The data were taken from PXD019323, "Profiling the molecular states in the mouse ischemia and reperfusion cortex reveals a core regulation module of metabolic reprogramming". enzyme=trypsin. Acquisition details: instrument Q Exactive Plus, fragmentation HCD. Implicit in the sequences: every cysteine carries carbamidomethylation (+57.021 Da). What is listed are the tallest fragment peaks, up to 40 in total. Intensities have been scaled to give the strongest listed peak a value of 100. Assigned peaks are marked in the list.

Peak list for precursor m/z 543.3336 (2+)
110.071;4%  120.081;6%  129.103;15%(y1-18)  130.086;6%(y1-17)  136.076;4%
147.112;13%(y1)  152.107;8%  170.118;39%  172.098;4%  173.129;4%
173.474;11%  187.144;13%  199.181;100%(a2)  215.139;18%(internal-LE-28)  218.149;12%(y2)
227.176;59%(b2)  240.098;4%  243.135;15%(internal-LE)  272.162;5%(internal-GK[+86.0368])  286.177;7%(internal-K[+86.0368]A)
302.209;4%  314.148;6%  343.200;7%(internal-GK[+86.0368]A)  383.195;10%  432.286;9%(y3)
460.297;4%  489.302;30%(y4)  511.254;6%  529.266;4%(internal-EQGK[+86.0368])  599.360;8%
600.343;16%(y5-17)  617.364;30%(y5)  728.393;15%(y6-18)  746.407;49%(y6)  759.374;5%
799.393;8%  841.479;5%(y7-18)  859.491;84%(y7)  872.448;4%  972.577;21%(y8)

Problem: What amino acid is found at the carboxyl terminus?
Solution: It is lysine (K).

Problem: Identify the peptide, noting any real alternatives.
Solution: ILLEQGK[+86.0368]AK (0.90)

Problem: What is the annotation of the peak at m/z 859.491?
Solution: m/z 859.491 is identified as y7, representing the last 7 residues (LEQGKAK), charge 1+.

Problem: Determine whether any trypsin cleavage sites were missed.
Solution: No missed sites.

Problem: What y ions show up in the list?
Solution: y1, y2, y3, y4, y5, y6, y7 and y8.